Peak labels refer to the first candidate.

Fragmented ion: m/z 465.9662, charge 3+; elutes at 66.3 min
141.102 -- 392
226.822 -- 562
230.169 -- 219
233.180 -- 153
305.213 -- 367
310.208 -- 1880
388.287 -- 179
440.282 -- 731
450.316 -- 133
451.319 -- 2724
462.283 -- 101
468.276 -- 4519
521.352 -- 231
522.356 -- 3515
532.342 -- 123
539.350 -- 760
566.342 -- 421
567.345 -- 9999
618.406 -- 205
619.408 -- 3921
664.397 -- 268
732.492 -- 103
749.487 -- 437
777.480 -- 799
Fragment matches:
* 451.32 = y1
* 522.36 = y2
* 619.41 = y3
* 310.21 = y3(2+)
* 732.49 = y4
* 468.28 = b1
* 567.35 = b2
* 664.40 = b3
* 777.48 = b4
* 440.28 = a1
* 539.35 = a2
* 749.49 = a4
* 305.21 = intact tag
ID: [+304.2071]-YVPLPAK[+304.2071] (prob. 0.99)
Theoretical neutral mass: 1394.8783 Da; Matched intensity: 92%; Cleavages seen: 6 of 6; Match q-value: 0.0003; Source protein: Phosphate-binding protein (pstS, Q6MMH3); Protein positions: 289-295; Taxon: Bdellovibrio bacteriovorus; Stretches of unproven order: none

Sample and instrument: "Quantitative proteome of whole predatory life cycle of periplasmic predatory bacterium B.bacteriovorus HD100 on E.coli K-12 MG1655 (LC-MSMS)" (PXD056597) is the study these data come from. This one is from Bdellovibrio bacteriovorus HD100. Sample conditions: strain: HD100 and K-12 MG1655; material: cell pellet; genotype: wild type; medium: Ca/HEPES buffer. Protein digestion was performed with trypsin. The mass spectrometer was Orbitrap Fusion Lumos.